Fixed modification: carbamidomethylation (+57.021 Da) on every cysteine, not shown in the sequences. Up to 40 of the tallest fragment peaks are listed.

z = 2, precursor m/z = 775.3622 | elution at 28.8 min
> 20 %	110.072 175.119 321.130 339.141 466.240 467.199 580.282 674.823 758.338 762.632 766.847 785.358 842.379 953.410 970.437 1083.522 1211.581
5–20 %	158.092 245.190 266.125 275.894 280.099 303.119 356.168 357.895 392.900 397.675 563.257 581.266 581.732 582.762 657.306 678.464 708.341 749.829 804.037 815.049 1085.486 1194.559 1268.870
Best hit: NSHQLQGGFDGYAR
ID confidence: high, 99%
Could also be: none close
Modifications: none | Error: +1.9 ppm | Protein: Transcription factor Maf (MAF, O75444) | Protein positions: 120-133 | Species: Homo sapiens
Fragment matches:
y1: 175.119
y4: 466.240
y5: 581.266
y7: 785.358
y8: 842.379
y9: 970.437
y10: 1083.522
y11: 1211.581
y12 2+: 674.823
b3: 339.141
b4: 467.199
b5: 580.282
b6: 708.341
y1-NH3: 158.092
y9-NH3: 953.410
y11-NH3: 1194.559
b3-H2O: 321.130
b5-NH3: 563.257
prec-NH3 2+: 766.847
int(HQ): 266.125
imm. H: 110.072

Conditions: The specimen is from Homo sapiens. Sample conditions: strain: U2OS; material: cells; extract: SUMO-modified peptides enriched; method: Q Exactive HF, fractionated; fraction: fraction 3. The peptide ions were fragmented by HCD.